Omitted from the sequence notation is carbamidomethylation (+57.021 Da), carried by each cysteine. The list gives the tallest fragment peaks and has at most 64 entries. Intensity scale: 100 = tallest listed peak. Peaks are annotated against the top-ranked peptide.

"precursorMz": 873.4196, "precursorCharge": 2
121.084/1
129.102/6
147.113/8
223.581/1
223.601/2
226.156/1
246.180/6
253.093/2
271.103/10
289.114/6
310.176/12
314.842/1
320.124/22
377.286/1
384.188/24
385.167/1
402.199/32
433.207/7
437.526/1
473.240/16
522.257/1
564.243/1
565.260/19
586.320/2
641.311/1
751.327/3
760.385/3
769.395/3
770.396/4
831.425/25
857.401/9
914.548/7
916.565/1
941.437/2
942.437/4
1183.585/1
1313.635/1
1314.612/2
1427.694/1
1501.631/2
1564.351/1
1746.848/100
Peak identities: 147.113 (y1 +K), 246.180 (y2 +V), 769.395 (y6), 941.437 (y8 +GD), 1313.635 (y11 +MLQ), 320.124 (b3 +DGF), 433.207 (b4 +I), 564.243 (b5 +M), 129.102 (y1-H2O)
Interpretation: DGFIMLQGDHRDDVK
Confidence in the match: good, 90%
Mass error: +2.5 ppm
Share of listed intensity explained: 16%
Bonds covered: 7 of 14
Organism: Nitrososphaera viennensis
Measured neutral mass: 1744.825 Da
Stretches of unproven order: D1-F3, L6-Q7, G8-D9, H10-D13

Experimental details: Organism(s): Nitrososphaera viennensis EN76. The sample: strain: EN76; material: cells; treatment: copper limitation (TETA chelator); time: 13 days; extract: TRIzol protein extract. Digestion was done with trypsin. MS instrument: Q Exactive Plus. Note that fragments of known charge are reported as if singly charged.